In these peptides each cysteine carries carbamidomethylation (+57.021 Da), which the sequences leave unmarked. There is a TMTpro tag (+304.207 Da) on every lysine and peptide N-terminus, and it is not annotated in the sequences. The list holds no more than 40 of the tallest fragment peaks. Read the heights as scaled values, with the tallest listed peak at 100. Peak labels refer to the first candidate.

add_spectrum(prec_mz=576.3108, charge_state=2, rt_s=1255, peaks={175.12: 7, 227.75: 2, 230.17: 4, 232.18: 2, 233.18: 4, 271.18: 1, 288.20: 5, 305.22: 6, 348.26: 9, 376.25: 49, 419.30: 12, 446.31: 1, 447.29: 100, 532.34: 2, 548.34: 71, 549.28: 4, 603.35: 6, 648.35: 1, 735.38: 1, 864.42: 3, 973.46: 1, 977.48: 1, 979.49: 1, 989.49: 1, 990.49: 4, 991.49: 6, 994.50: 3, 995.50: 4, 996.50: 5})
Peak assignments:
- y(1) +R, 175.12
- y(2) +L, 288.20
- y(5) +VSE, 603.35
- b(2) +ED, 549.28
- b(3) +V, 648.35
- b(4) +S, 735.38
- b(5) +E, 864.42
- y(2)-NH3, 271.18
- cleaved tag, 305.22
Top hit: EDVSELR
ID confidence: 0.90
Chemical formula: C42[13C]7H83N11[15N]2O18
Precursor mass error: -7.3 ppm
Intensity explained: 11%
Neutral mass: 1150.607 Da

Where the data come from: The sample comes from Homo sapiens. Sample conditions: material: cells. Proteins were cut into peptides with trypsin. The method of fragmentation was HCD.